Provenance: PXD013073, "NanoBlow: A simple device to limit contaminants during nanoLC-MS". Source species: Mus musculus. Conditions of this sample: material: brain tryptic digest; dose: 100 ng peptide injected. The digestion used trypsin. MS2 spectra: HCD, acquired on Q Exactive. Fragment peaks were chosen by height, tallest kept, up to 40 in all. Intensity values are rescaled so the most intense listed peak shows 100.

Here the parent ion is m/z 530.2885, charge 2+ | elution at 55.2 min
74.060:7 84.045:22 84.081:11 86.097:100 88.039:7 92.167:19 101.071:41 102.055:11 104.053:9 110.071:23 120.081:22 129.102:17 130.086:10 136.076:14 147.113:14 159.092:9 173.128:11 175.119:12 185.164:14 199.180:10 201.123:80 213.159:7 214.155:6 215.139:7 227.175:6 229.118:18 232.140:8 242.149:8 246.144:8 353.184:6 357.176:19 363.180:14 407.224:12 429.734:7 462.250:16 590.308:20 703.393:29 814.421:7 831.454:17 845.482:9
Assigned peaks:
86.097 → L/I immonium
201.123 → a2
101.071 → Q immonium
703.393 → y6
84.045 → Q-NH3 immonium
590.308 → y5
357.176 → b3
229.118 → b2
831.454 → y7
462.250 → y4
363.180 → y3
175.119 → y1
104.053 → M immonium
232.140 → y2
242.149 → IQ internal
814.421 → y7-NH3
88.039 → a1
214.155 → IQ-CO internal
Best match: DIQIQVMGR (confidence 99%)
PTMs: none
Formula: C44H78N14O14S
Monoisotopic mass: 1058.5543 Da
Error: +7.7 ppm
Matched intensity: 63%
From protein: Adenylyl cyclase-associated protein 2 (Cap2, Q9CYT6)
Position in protein: 398-406
Species: Mus musculus
Precursor neutral mass: 1058.562 Da